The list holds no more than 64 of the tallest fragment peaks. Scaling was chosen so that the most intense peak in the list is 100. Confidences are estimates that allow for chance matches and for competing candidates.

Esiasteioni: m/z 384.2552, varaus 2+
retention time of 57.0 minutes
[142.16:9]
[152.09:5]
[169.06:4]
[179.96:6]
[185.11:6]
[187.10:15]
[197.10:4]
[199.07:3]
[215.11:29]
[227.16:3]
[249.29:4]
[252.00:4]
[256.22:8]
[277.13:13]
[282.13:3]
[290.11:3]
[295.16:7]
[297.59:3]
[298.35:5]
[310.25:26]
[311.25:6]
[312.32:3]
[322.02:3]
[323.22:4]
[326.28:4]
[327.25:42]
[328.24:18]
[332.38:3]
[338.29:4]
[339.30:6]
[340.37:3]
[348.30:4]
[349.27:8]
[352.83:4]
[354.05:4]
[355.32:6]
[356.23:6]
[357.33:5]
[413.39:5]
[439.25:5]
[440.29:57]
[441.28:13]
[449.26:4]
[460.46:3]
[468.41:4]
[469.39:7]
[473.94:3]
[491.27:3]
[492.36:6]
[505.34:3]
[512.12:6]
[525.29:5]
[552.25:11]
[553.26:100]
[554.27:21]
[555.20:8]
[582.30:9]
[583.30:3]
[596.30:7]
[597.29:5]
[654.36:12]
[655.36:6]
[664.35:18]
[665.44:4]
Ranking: {"LTILAAR[Label:13C(6)15N(4)]": "99%"}
Modifications: a heavy SILAC label on R7 | Precursor mass error: +2.3 ppm | Neutral mass: 766.496 Da
Fragment assignments:
* 185.11 = y1
* 256.22 = y2
* 327.25 = y3
* 440.29 = y4
* 553.26 = y5
* 277.13 = y5++
* 654.36 = y6
* 215.11 = b2
* 328.24 = b3
* 197.10 = b2-H2O
* 187.10 = a2
* 310.25 = b3-H2O or y3-NH3
* 554.27 = y5 13C
* 655.36 = y6 13C

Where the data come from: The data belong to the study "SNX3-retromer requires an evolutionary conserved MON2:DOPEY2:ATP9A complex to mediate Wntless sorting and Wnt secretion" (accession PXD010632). Organism(s): Homo sapiens. Conditions of this sample: strain: RPE-1; material: cell lysate; extract: GFP nanotrap immunoprecipitation; silac channels: GFP (light), GFP-SNX3 (medium), GFP-SNX12 (heavy). Digestion of the proteins employed trypsin. Mass spectrometer LTQ Orbitrap Velos, fragmentation CID. Fragment masses are of low resolution, good to about 0.5 m/z.